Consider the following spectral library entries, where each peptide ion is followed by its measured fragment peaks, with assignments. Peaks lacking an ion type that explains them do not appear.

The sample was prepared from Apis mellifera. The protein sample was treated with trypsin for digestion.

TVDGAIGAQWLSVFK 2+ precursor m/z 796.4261
72.080 9 immonium V
101.070 13 immonium Q
129.101 21 y1-H2O
147.114 34 y1
173.123 100 a2
174.124 10 a2 M+1
201.128 43 b2
242.146 10 int GAI
257.126 25 int GAQ
294.178 30 y2
316.142 11 b3
373.174 13 b4
426.203 23 b5-H2O
444.210 7 b5
480.281 42 y4
515.255 8 int QWLS
593.358 19 y5
696.389 8 y13++
779.447 31 y6
780.438 9 y6 M+1
1035.560 70 y9
1036.579 21 y9 M+1
1148.638 25 y10
1391.744 18 y13
Posterior probability: 99%

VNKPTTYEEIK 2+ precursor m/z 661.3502
70.067 3 immonium P
72.082 25 immonium V
84.081 13 immonium K-NH3
86.098 4 immonium L/I
129.103 100 y1-H2O
136.076 4 immonium Y
147.111 11 y1
214.121 6 b2
260.198 12 y2
261.204 3 y2 M+1
282.150 4 int PTT-H2O
300.154 6 int PTT
324.203 5 b3-H2O
325.196 4 b3-NH3
371.227 3 y3-H2O
372.222 3 y3-NH3
393.707 2 b7-H2O++
422.149 6 int YEE
490.750 6 y8++
518.285 5 y4
545.789 8 y9-H2O++
554.792 8 y9++
592.266 8 int PTTYE
624.318 2 b6-NH3
721.297 9 int PTTYEE
722.310 3 int PTTYEE M+1
782.386 3 y6
883.446 8 y7
962.485 3 y8-H2O
980.494 57 y8
1108.585 6 y9
Posterior probability: 99%

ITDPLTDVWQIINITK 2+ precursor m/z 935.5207
86.095 100 immonium L/I
129.101 36 y1-H2O
130.085 44 y1-NH3
217.081 20 int TD
248.165 33 y2
312.189 21 int PLT
427.218 39 b4
469.270 9 int QIIN
475.283 32 y4
522.291 34 b5-H2O
540.282 8 b5
641.337 34 b6
701.448 41 y6
756.356 24 b7
761.946 27 y13-H2O++
770.954 20 y13++
829.490 28 y7
1015.609 51 y8
1041.533 8 b9
1114.667 17 y9
1229.705 25 y10
1330.711 12 y11
1540.856 17 y13
Posterior probability: 99%

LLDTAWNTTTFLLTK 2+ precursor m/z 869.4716
86.097 100 immonium L/I
147.110 25 y1
199.174 28 a2
248.161 29 y2
270.107 42 int DTA-H2O
288.115 24 int DTA
342.202 78 b3
361.243 45 y3
496.272 8 b5-H2O
722.449 9 y6
924.540 20 y8
1038.588 34 y9
1207.625 8 y10-NH3
1224.661 45 y10
1278.669 8 y11-NH3
1360.672 9 b12-NH3
1511.751 11 y13
1512.773 9 y13 M+1
Posterior probability: 99%